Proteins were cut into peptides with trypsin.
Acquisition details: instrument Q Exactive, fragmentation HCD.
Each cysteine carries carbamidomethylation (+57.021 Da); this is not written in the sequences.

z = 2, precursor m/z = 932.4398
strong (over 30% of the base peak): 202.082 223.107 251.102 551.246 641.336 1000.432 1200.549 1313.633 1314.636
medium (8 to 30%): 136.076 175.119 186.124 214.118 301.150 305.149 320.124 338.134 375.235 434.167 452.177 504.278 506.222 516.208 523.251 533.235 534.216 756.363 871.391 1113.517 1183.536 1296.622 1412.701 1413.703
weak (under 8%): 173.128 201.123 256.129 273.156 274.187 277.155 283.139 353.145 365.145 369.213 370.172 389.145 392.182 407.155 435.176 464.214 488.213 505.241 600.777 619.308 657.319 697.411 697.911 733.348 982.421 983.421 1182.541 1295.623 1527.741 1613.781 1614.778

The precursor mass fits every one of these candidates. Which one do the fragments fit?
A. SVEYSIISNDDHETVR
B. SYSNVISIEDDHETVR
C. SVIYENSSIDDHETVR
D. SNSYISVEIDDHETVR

B

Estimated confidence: 0.99
Assignments:
m/z 175.119: y1
m/z 274.187: y2
m/z 375.235: y3
m/z 504.278: y4
m/z 641.336: y5
m/z 756.363: y6
m/z 871.391: y7
m/z 1000.432: y8
m/z 1113.517: y9
m/z 1200.549: y10
m/z 600.777: y10++
m/z 1313.633: y11
m/z 657.319: y11++
m/z 1412.701: y12
m/z 1613.781: y14
m/z 251.102: b2
m/z 338.134: b3
m/z 452.177: b4
m/z 551.246: b5
m/z 982.421: y8-H2O
m/z 1182.541: y10-H2O
m/z 1295.623: y11-H2O
m/z 320.124: b3-H2O
m/z 434.167: b4-H2O
m/z 533.235: b5-H2O
m/z 534.216: b5-NH3
m/z 733.348: b7-H2O
m/z 223.107: a2
m/z 523.251: a5
m/z 173.128: IS-CO internal
m/z 186.124: NV-CO internal
m/z 201.123: IS internal
m/z 202.082: SN internal
m/z 214.118: NV internal
m/z 283.139: SNV-H2O internal
m/z 301.150: SNV internal
m/z 365.145: YSN internal
m/z 464.214: YSNV internal
m/z 136.076: Imm-Y
m/z 983.421: y8-H2O isotope
m/z 1183.536: y10-H2O isotope
m/z 1296.622: y11-H2O isotope
m/z 1314.636: y11 isotope
m/z 1413.703: y12 isotope
m/z 1614.778: y14 isotope